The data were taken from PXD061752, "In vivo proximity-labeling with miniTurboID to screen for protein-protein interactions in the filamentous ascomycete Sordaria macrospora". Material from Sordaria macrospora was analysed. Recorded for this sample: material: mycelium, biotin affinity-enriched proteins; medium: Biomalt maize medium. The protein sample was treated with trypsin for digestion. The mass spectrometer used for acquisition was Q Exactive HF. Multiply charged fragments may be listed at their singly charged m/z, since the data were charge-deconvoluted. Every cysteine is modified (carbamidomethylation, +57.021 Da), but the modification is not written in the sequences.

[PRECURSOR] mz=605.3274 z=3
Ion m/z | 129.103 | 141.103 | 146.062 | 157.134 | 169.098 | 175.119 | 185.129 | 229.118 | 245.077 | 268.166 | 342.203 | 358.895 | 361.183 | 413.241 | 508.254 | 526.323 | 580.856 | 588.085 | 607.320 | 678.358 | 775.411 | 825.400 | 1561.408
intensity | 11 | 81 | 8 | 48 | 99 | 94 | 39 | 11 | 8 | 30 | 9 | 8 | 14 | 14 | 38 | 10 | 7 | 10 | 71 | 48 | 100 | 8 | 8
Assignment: ALLDILDEGVPAVFADR, confident, 99%
PTMs: none
Molecular formula: C82H132N20O26
Calculated mass: 1812.9622 Da
Mass error: -1.0 ppm
Explained intensity: 92%
Interpreted peaks: 175.119 y1, 361.183 y3, 508.254 y4, 607.320 y5, 678.358 y6, 775.411 y7, 185.129 b2, 413.241 b4, 526.323 b5, 157.134 a2, 141.103 internal PA-CO, 169.098 internal PA, 229.118 internal LD, 245.077 internal DE, 268.166 internal VPA, 342.203 internal LLD